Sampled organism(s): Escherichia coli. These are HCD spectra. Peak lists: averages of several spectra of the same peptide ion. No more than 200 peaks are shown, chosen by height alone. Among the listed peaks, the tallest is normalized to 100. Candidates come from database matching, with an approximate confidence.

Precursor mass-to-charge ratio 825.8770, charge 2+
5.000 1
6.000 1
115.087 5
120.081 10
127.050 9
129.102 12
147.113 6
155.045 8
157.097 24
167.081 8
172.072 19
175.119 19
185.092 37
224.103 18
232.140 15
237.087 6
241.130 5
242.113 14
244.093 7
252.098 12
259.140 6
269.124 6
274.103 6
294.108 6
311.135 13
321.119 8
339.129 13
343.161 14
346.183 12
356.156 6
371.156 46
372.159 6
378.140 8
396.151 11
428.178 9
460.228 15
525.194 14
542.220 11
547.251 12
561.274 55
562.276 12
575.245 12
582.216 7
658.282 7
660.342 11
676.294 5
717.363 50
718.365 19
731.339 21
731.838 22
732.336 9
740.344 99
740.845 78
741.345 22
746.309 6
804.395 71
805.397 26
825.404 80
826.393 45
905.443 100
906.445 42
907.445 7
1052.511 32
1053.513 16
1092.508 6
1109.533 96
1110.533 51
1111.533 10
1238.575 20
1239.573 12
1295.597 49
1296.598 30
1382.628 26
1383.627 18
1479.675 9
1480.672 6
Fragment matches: y1 175.119; y2 232.140; y3 346.183; y4 460.228; y5 561.274; y6 660.342; y7 717.363; y8 804.395; y9 905.443; y10 1052.511; y11 1109.533; y12 1238.575; y13 1295.597; y14 1382.628; y15 1479.675; y15^2 740.344; b2 172.072; b3 269.124; b4 356.156; b6 542.220; b8 746.309; y11-17 1092.508; y15-18^2 731.339; y15-17^2 731.838; b2-17 155.045; b3-17 252.098; b4-17 339.129; b5-17 396.151; b6-17 525.194; b7-17 582.216; a3 241.130; internal GV-28 129.102; internal GV 157.097; internal PS-18 167.081; internal PS 185.092; internal PSG-18 224.103; internal PSG 242.113; internal GEG 244.093; internal SGE 274.103; internal PSGE 371.156; internal PSGEG 428.178; internal PSGEGF 575.245; immonium F 120.081; internal PSGE M+1 372.159; y5 M+1 562.276; y7 M+1 718.365; y15-17^2 M+1 732.336; y15^2 M+1 740.845; y15^2 M+2 741.345; y8 M+1 805.397; y9 M+1 906.445; y9 M+2 907.445; y10 M+1 1053.513; y11 M+1 1110.533; y11 M+2 1111.533; y12 M+1 1239.573; y13 M+1 1296.598; y14 M+1 1383.627; y15 M+1 1480.672
Candidate peptides:
- GNPSGEGFTSGVTNNGR, 0.99
Modifications: none | Elemental formula: C66H103N23O27 | Theoretical neutral mass: 1649.7394 Da | Bonds covered: 15 of 16 | Taxon: Escherichia coli